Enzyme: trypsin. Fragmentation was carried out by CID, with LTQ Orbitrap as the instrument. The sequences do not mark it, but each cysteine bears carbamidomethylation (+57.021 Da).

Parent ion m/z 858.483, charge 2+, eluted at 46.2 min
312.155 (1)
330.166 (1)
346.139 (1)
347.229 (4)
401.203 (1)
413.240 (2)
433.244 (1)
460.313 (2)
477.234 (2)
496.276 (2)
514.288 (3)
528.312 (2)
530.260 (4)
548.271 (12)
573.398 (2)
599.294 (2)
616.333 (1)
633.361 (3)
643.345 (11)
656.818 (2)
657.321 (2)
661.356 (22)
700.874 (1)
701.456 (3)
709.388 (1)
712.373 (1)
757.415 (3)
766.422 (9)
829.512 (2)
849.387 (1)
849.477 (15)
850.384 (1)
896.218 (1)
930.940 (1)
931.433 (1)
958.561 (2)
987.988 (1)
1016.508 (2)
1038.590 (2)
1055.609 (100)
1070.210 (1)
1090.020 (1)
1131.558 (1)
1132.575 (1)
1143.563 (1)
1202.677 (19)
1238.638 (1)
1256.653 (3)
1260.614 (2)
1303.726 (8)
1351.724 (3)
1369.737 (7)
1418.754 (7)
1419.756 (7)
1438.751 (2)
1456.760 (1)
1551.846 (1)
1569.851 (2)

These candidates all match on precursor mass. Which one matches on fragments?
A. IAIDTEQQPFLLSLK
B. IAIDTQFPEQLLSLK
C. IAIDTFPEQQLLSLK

C

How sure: very strong, 99%
Fragment matches: 312.155 (IDT-H2O internal); 330.166 (IDT internal); 347.229 (y3+); 401.203 (AIDT internal); 413.240 (b4+); 460.313 (y4+); 477.234 (IDTF internal); 496.276 (b5-H2O+); 514.288 (b5+); 528.312 (y9++); 573.398 (y5+); 633.361 (a6+); 643.345 (b6-H2O+); 661.356 (b6+); 700.874 (y12-H2O++); 701.456 (y6+); 709.388 (PEQQLL internal); 757.415 (y13-H2O++); 766.422 (y13++); 829.512 (y7+); 849.477 (prec-H2O++); 958.561 (y8+); 1038.590 (y9-NH3+); 1055.609 (y9+); 1143.563 (b10+); 1202.677 (y10+); 1238.638 (b11-H2O+); 1256.653 (b11+); 1303.726 (y11+); 1351.724 (b12-H2O+); 1369.737 (b12+); 1418.754 (y12+); 1419.756 (y12+ isotope); 1438.751 (b13-H2O+); 1456.760 (b13+); 1551.846 (b14-H2O+); 1569.851 (b14+)